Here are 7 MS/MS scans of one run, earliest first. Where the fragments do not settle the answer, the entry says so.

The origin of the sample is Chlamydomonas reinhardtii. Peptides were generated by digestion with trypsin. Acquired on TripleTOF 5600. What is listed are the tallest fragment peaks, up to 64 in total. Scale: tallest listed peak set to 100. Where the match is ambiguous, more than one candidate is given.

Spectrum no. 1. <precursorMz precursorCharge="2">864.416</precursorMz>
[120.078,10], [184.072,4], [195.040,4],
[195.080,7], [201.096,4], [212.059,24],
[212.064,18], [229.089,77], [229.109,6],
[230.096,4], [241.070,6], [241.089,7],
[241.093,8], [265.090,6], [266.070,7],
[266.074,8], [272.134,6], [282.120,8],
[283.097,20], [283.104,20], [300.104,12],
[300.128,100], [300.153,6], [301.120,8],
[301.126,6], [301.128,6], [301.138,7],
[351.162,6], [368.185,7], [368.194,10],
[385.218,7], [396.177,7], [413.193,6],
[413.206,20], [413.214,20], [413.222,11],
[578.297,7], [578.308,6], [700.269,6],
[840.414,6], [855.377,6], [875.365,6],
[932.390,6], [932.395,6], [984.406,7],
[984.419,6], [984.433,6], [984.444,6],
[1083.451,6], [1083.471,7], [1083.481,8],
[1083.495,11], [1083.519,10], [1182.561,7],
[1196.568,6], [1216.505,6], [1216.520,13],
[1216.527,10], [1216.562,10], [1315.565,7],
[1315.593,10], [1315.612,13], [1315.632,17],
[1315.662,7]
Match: NNAIVGNIGHFDNEVD
ID confidence: very likely, 85%
Chemical formula: C73H110N22O27
Matched intensity: 42%
Cleavages seen: 6 of 15
Organism: Chlamydomonas reinhardtii
Precursor neutral mass: 1726.817 Da
Peak assignments:
[120.078,10] <unassigned>, [184.072,4] <unassigned>, [195.040,4] <unassigned>,
[195.080,7] <unassigned>, [201.096,4] <a2>, [212.059,24] <unassigned>,
[212.064,18] <b2-NH3>, [229.089,77] <b2>, [229.109,6] <unassigned>,
[230.096,4] <unassigned>, [241.070,6] <unassigned>, [241.089,7] <unassigned>,
[241.093,8] <unassigned>, [265.090,6] <unassigned>, [266.070,7] <unassigned>,
[266.074,8] <unassigned>, [272.134,6] <a3>, [282.120,8] <b3-H2O>,
[283.097,20] <unassigned>, [283.104,20] <b3-NH3>, [300.104,12] <unassigned>,
[300.128,100] <b3>, [300.153,6] <unassigned>, [301.120,8] <unassigned>,
[301.126,6] <unassigned>, [301.128,6] <unassigned>, [301.138,7] <unassigned>,
[351.162,6] <unassigned>, [368.185,7] <unassigned>, [368.194,10] <unassigned>,
[385.218,7] <a4>, [396.177,7] <unassigned>, [413.193,6] <unassigned>,
[413.206,20] <unassigned>, [413.214,20] <b4>, [413.222,11] <unassigned>,
[578.297,7] <unassigned>, [578.308,6] <unassigned>, [700.269,6] <unassigned>,
[840.414,6] <unassigned>, [855.377,6] <unassigned>, [875.365,6] <y7>,
[932.390,6] <y8>, [932.395,6] <unassigned>, [984.406,7] <unassigned>,
[984.419,6] <unassigned>, [984.433,6] <unassigned>, [984.444,6] <unassigned>,
[1083.451,6] <unassigned>, [1083.471,7] <unassigned>, [1083.481,8] <unassigned>,
[1083.495,11] <unassigned>, [1083.519,10] <unassigned>, [1182.561,7] <unassigned>,
[1196.568,6] <unassigned>, [1216.505,6] <unassigned>, [1216.520,13] <y11>,
[1216.527,10] <unassigned>, [1216.562,10] <unassigned>, [1315.565,7] <unassigned>,
[1315.593,10] <y12>, [1315.612,13] <unassigned>, [1315.632,17] <unassigned>,
[1315.662,7] <unassigned>

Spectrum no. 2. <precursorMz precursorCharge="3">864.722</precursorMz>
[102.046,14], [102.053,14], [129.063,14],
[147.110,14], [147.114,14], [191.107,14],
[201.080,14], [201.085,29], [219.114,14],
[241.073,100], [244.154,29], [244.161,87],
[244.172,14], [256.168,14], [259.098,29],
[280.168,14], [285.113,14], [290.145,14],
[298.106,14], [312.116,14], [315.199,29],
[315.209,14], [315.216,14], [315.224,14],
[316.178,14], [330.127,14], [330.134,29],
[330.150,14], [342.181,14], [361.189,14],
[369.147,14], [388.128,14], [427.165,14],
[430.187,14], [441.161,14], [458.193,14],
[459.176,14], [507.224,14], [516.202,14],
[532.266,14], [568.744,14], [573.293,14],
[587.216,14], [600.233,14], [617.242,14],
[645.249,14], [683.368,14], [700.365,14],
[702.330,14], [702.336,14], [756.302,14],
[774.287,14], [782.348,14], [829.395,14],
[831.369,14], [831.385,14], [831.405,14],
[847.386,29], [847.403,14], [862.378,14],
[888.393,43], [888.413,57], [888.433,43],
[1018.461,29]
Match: FAALEEDAAGAAEEEAEGEEEEAPK
ID confidence: very likely, 90%
Chemical formula: C108H162N26O48
Matched intensity: 27%
Cleavages seen: 11 of 24
Organism: Chlamydomonas reinhardtii
Precursor neutral mass: 2591.144 Da
Peak assignments:
[102.046,14] <unassigned>, [102.053,14] <Imm-E>, [129.063,14] <unassigned>,
[147.110,14] <unassigned>, [147.114,14] <y1>, [191.107,14] <unassigned>,
[201.080,14] <unassigned>, [201.085,29] <unassigned>, [219.114,14] <b2>,
[241.073,100] <unassigned>, [244.154,29] <unassigned>, [244.161,87] <y2>,
[244.172,14] <unassigned>, [256.168,14] <internal-AAL>, [259.098,29] <unassigned>,
[280.168,14] <unassigned>, [285.113,14] <unassigned>, [290.145,14] <b3>,
[298.106,14] <unassigned>, [312.116,14] <internal-AEE-H2O>, [315.199,29] <y3>,
[315.209,14] <unassigned>, [315.216,14] <unassigned>, [315.224,14] <unassigned>,
[316.178,14] <unassigned>, [330.127,14] <internal-AEE>, [330.134,29] <unassigned>,
[330.150,14] <unassigned>, [342.181,14] <unassigned>, [361.189,14] <unassigned>,
[369.147,14] <unassigned>, [388.128,14] <unassigned>, [427.165,14] <unassigned>,
[430.187,14] <unassigned>, [441.161,14] <unassigned>, [458.193,14] <unassigned>,
[459.176,14] <unassigned>, [507.224,14] <unassigned>, [516.202,14] <unassigned>,
[532.266,14] <b5>, [568.744,14] <unassigned>, [573.293,14] <y5>,
[587.216,14] <unassigned>, [600.233,14] <unassigned>, [617.242,14] <unassigned>,
[645.249,14] <unassigned>, [683.368,14] <unassigned>, [700.365,14] <unassigned>,
[702.330,14] <y6>, [702.336,14] <unassigned>, [756.302,14] <unassigned>,
[774.287,14] <unassigned>, [782.348,14] <unassigned>, [829.395,14] <unassigned>,
[831.369,14] <y7>, [831.385,14] <unassigned>, [831.405,14] <unassigned>,
[847.386,29] <b8>, [847.403,14] <unassigned>, [862.378,14] <unassigned>,
[888.393,43] <y8>, [888.413,57] <unassigned>, [888.433,43] <unassigned>,
[1018.461,29] <unassigned>

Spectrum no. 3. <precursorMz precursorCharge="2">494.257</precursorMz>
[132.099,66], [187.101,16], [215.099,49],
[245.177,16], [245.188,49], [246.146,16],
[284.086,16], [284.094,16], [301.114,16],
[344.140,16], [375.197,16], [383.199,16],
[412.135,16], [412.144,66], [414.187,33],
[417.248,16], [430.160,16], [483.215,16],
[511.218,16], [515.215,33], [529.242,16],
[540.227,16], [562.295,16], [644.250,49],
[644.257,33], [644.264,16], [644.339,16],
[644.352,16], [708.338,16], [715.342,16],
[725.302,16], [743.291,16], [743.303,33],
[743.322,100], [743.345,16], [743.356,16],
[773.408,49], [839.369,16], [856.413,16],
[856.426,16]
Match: DVEGQDVLL
ID confidence: near certain, 98%
Chemical formula: C42H70N10O17
Matched intensity: 41%
Cleavages seen: 5 of 8
Organism: Chlamydomonas reinhardtii
Precursor neutral mass: 986.499 Da
Peak assignments:
[132.099,66] <unassigned>, [187.101,16] <unassigned>, [215.099,49] <b2>,
[245.177,16] <unassigned>, [245.188,49] <y2>, [246.146,16] <unassigned>,
[284.086,16] <unassigned>, [284.094,16] <unassigned>, [301.114,16] <internal-GQD>,
[344.140,16] <b3>, [375.197,16] <unassigned>, [383.199,16] <unassigned>,
[412.135,16] <unassigned>, [412.144,66] <unassigned>, [414.187,33] <unassigned>,
[417.248,16] <unassigned>, [430.160,16] <internal-EGQD>, [483.215,16] <unassigned>,
[511.218,16] <b5-H2O>, [515.215,33] <unassigned>, [529.242,16] <unassigned>,
[540.227,16] <unassigned>, [562.295,16] <unassigned>, [644.250,49] <b6>,
[644.257,33] <unassigned>, [644.264,16] <unassigned>, [644.339,16] <unassigned>,
[644.352,16] <y6>, [708.338,16] <unassigned>, [715.342,16] <unassigned>,
[725.302,16] <b7-H2O>, [743.291,16] <unassigned>, [743.303,33] <unassigned>,
[743.322,100] <b7>, [743.345,16] <unassigned>, [743.356,16] <unassigned>,
[773.408,49] <y7>, [839.369,16] <b8-NH3>, [856.413,16] <b8>,
[856.426,16] <unassigned>

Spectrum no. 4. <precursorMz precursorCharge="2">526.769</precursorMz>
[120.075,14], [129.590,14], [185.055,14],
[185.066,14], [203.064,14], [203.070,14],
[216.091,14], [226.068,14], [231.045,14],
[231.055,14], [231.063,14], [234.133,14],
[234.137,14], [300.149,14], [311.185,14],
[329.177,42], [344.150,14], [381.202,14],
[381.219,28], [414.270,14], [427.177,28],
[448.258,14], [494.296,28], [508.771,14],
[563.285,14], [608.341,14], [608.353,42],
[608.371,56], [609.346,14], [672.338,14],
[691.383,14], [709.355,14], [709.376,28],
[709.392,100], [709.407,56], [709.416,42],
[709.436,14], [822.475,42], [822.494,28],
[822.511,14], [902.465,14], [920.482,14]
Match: DDLTNLFSK
ID confidence: near certain, 99%
Chemical formula: C46H73N11O17
Matched intensity: 33%
Cleavages seen: 5 of 8
Organism: Chlamydomonas reinhardtii
Precursor neutral mass: 1051.523 Da
Peak assignments:
[120.075,14] <unassigned>, [129.590,14] <unassigned>, [185.055,14] <unassigned>,
[185.066,14] <unassigned>, [203.064,14] <a2>, [203.070,14] <unassigned>,
[216.091,14] <unassigned>, [226.068,14] <unassigned>, [231.045,14] <unassigned>,
[231.055,14] <unassigned>, [231.063,14] <b2>, [234.133,14] <unassigned>,
[234.137,14] <unassigned>, [300.149,14] <unassigned>, [311.185,14] <unassigned>,
[329.177,42] <unassigned>, [344.150,14] <b3>, [381.202,14] <unassigned>,
[381.219,28] <y3>, [414.270,14] <unassigned>, [427.177,28] <b4-H2O>,
[448.258,14] <unassigned>, [494.296,28] <y4>, [508.771,14] <unassigned>,
[563.285,14] <unassigned>, [608.341,14] <y5>, [608.353,42] <unassigned>,
[608.371,56] <unassigned>, [609.346,14] <unassigned>, [672.338,14] <unassigned>,
[691.383,14] <y6-H2O>, [709.355,14] <unassigned>, [709.376,28] <unassigned>,
[709.392,100] <y6>, [709.407,56] <unassigned>, [709.416,42] <unassigned>,
[709.436,14] <unassigned>, [822.475,42] <y7>, [822.494,28] <unassigned>,
[822.511,14] <unassigned>, [902.465,14] <unassigned>, [920.482,14] <y8-NH3>

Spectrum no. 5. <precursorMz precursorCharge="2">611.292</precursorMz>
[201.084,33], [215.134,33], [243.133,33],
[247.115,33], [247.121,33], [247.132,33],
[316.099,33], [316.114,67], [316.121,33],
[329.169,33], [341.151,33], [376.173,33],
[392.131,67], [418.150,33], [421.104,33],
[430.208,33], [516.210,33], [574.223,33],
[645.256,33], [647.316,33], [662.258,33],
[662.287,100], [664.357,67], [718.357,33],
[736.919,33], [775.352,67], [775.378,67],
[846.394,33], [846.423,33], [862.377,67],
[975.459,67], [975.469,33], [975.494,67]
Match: QAFDEAIAELD
ID confidence: likely, 70%
Precursor neutral mass: 1220.569 Da
Peak assignments:
[201.084,33] <unassigned>, [215.134,33] <unassigned>, [243.133,33] <unassigned>,
[247.115,33] <unassigned>, [247.121,33] <unassigned>, [247.132,33] <y2>,
[316.099,33] <unassigned>, [316.114,67] <unassigned>, [316.121,33] <unassigned>,
[329.169,33] <b3-H2O>, [341.151,33] <unassigned>, [376.173,33] <y3>,
[392.131,67] <unassigned>, [418.150,33] <unassigned>, [421.104,33] <unassigned>,
[430.208,33] <unassigned>, [516.210,33] <unassigned>, [574.223,33] <b5-NH3>,
[645.256,33] <b6-NH3>, [647.316,33] <unassigned>, [662.258,33] <unassigned>,
[662.287,100] <b6>, [664.357,67] <unassigned>, [718.357,33] <unassigned>,
[736.919,33] <unassigned>, [775.352,67] <b7>, [775.378,67] <unassigned>,
[846.394,33] <b8>, [846.423,33] <unassigned>, [862.377,67] <unassigned>,
[975.459,67] <b9>, [975.469,33] <unassigned>, [975.494,67] <unassigned>

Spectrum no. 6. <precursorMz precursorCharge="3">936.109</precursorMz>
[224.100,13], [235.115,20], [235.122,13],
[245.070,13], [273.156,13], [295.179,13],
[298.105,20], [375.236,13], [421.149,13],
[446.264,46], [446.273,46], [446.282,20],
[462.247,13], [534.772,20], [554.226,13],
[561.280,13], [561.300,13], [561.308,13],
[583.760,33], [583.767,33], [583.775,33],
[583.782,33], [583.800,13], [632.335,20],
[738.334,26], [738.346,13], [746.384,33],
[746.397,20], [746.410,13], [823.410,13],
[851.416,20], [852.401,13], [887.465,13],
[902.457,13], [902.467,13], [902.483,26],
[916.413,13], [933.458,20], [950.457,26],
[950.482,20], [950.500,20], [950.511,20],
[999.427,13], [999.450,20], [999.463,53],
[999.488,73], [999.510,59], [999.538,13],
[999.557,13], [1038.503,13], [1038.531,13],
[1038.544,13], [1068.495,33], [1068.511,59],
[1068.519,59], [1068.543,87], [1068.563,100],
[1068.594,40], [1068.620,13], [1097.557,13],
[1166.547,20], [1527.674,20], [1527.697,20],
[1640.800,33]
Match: NAGFPHNIVFDEDAIPS(+79.97)GVNADAISR
ID confidence: very likely, 90%
Chemical formula: C119H181N34O43P
Matched intensity: 28%
Cleavages seen: 12 of 25
Organism: Chlamydomonas reinhardtii
Precursor neutral mass: 2805.305 Da
Peak assignments:
[224.100,13] <unassigned>, [235.115,20] <unassigned>, [235.122,13] <unassigned>,
[245.070,13] <unassigned>, [273.156,13] <unassigned>, [295.179,13] <unassigned>,
[298.105,20] <unassigned>, [375.236,13] <y3>, [421.149,13] <internal-PS(+79.97)GV>,
[446.264,46] <unassigned>, [446.273,46] <y4>, [446.282,20] <unassigned>,
[462.247,13] <internal-PHNI>, [534.772,20] <y11-H3PO4²⁺>, [554.226,13] <unassigned>,
[561.280,13] <unassigned>, [561.300,13] <y5>, [561.308,13] <unassigned>,
[583.760,33] <unassigned>, [583.767,33] <y11²⁺>, [583.775,33] <unassigned>,
[583.782,33] <unassigned>, [583.800,13] <unassigned>, [632.335,20] <y6>,
[738.334,26] <b7>, [738.346,13] <unassigned>, [746.384,33] <y7>,
[746.397,20] <unassigned>, [746.410,13] <unassigned>, [823.410,13] <unassigned>,
[851.416,20] <b8>, [852.401,13] <unassigned>, [887.465,13] <unassigned>,
[902.457,13] <unassigned>, [902.467,13] <y9>, [902.483,26] <unassigned>,
[916.413,13] <unassigned>, [933.458,20] <b9-NH3>, [950.457,26] <unassigned>,
[950.482,20] <b9>, [950.500,20] <unassigned>, [950.511,20] <unassigned>,
[999.427,13] <unassigned>, [999.450,20] <unassigned>, [999.463,53] <unassigned>,
[999.488,73] <unassigned>, [999.510,59] <unassigned>, [999.538,13] <unassigned>,
[999.557,13] <unassigned>, [1038.503,13] <unassigned>, [1038.531,13] <unassigned>,
[1038.544,13] <unassigned>, [1068.495,33] <unassigned>, [1068.511,59] <unassigned>,
[1068.519,59] <unassigned>, [1068.543,87] <y11-H3PO4>, [1068.563,100] <unassigned>,
[1068.594,40] <unassigned>, [1068.620,13] <unassigned>, [1097.557,13] <b10>,
[1166.547,20] <unassigned>, [1527.674,20] <unassigned>, [1527.697,20] <b14>,
[1640.800,33] <b15>

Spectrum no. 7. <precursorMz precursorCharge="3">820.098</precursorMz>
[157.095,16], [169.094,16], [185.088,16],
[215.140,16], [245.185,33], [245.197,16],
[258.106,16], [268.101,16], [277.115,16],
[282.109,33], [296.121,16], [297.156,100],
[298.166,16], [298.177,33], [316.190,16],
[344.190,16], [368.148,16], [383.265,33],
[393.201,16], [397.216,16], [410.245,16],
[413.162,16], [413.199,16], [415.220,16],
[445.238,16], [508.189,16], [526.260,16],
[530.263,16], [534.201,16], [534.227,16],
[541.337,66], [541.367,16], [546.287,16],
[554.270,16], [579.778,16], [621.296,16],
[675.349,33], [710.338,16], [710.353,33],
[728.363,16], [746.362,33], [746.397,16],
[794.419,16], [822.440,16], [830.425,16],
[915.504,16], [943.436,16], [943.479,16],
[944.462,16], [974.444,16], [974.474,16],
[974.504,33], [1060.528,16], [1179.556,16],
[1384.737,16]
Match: TTIETEALDPSLIFEQEPAQIL
ID confidence: very likely, 90%
Chemical formula: C110H176N24O39
Matched intensity: 23%
Cleavages seen: 8 of 21
Organism: Chlamydomonas reinhardtii
Precursor neutral mass: 2457.272 Da
Peak assignments:
[157.095,16] <unassigned>, [169.094,16] <unassigned>, [185.088,16] <unassigned>,
[215.140,16] <unassigned>, [245.185,33] <y2>, [245.197,16] <unassigned>,
[258.106,16] <unassigned>, [268.101,16] <unassigned>, [277.115,16] <unassigned>,
[282.109,33] <unassigned>, [296.121,16] <unassigned>, [297.156,100] <unassigned>,
[298.166,16] <unassigned>, [298.177,33] <b3-H2O>, [316.190,16] <b3>,
[344.190,16] <unassigned>, [368.148,16] <unassigned>, [383.265,33] <unassigned>,
[393.201,16] <unassigned>, [397.216,16] <unassigned>, [410.245,16] <unassigned>,
[413.162,16] <unassigned>, [413.199,16] <unassigned>, [415.220,16] <unassigned>,
[445.238,16] <b4>, [508.189,16] <unassigned>, [526.260,16] <unassigned>,
[530.263,16] <unassigned>, [534.201,16] <unassigned>, [534.227,16] <unassigned>,
[541.337,66] <y5>, [541.367,16] <unassigned>, [546.287,16] <b5>,
[554.270,16] <unassigned>, [579.778,16] <unassigned>, [621.296,16] <unassigned>,
[675.349,33] <unassigned>, [710.338,16] <unassigned>, [710.353,33] <unassigned>,
[728.363,16] <b7-H2O>, [746.362,33] <b7>, [746.397,16] <unassigned>,
[794.419,16] <unassigned>, [822.440,16] <unassigned>, [830.425,16] <unassigned>,
[915.504,16] <unassigned>, [943.436,16] <unassigned>, [943.479,16] <unassigned>,
[944.462,16] <unassigned>, [974.444,16] <unassigned>, [974.474,16] <b9>,
[974.504,33] <unassigned>, [1060.528,16] <unassigned>, [1179.556,16] <unassigned>,
[1384.737,16] <b13>